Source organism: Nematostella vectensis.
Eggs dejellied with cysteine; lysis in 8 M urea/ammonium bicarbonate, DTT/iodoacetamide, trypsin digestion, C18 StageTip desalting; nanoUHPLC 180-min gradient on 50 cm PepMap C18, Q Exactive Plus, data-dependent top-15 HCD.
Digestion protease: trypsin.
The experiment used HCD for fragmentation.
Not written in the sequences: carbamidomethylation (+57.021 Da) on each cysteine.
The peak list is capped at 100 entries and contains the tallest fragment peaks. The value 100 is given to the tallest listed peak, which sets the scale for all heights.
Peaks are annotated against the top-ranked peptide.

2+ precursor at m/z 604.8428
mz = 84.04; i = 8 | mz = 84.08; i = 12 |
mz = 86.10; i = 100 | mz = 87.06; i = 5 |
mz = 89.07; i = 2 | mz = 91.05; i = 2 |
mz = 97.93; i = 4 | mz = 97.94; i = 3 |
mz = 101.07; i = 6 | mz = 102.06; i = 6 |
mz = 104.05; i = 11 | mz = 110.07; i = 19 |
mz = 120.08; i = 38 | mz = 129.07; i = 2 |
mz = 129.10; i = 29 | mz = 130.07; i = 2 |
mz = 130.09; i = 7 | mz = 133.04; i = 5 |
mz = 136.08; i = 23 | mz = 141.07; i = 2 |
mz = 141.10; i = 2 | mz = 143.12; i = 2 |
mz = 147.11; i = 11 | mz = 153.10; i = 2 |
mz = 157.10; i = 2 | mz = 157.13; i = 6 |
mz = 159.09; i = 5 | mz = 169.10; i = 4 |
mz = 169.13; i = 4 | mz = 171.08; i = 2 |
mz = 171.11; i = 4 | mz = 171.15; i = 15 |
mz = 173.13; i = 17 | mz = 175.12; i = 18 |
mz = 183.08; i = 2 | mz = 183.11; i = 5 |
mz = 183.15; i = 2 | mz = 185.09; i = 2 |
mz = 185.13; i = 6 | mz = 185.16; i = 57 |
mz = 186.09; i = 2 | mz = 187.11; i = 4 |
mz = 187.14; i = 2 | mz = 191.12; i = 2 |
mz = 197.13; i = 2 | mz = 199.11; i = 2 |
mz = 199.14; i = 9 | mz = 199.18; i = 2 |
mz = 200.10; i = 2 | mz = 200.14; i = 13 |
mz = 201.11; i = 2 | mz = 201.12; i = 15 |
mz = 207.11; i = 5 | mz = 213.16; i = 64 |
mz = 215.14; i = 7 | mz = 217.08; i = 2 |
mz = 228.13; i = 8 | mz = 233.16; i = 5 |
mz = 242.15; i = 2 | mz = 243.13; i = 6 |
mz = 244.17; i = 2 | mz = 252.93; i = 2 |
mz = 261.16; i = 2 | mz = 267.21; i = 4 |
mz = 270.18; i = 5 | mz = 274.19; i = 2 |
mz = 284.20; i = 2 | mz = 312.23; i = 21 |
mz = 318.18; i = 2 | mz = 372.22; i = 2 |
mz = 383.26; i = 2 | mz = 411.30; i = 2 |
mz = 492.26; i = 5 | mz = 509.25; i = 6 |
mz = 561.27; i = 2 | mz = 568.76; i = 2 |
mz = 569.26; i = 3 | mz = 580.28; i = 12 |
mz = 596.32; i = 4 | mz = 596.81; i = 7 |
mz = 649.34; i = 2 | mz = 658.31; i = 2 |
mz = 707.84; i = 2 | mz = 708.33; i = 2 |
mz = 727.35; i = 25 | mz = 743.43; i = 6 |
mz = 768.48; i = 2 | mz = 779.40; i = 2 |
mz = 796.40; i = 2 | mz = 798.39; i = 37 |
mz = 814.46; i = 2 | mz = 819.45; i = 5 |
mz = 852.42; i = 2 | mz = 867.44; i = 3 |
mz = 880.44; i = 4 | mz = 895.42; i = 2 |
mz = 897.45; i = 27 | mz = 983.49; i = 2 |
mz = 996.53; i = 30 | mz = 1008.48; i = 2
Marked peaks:
- y1, 175.12
- y4, 509.25
- y5, 580.28
- y6, 727.35
- y7, 798.39
- y8, 897.45
- y9, 996.53
- b2, 213.16
- b3, 312.23
- b4, 411.30
- a2, 185.16
- internal VA-CO, 143.12
- internal VA, 171.11
- internal VV-CO, 171.15
- internal AN, 186.09
- internal VV, 199.14
- internal VVA, 270.18
- internal VAF, 318.18
- internal IVVA, 383.26
- immonium L/I, 86.10
- immonium N, 87.06
- immonium F, 120.08
- immonium Y, 136.08
Assignment: VIVVAFANYGR [secure, 99%]
Formula: C57H89N15O14
Matched intensity: 59%
Neutral mass: 1207.671 Da
Order not fixed by the main ion series: V1-I2, N8-G10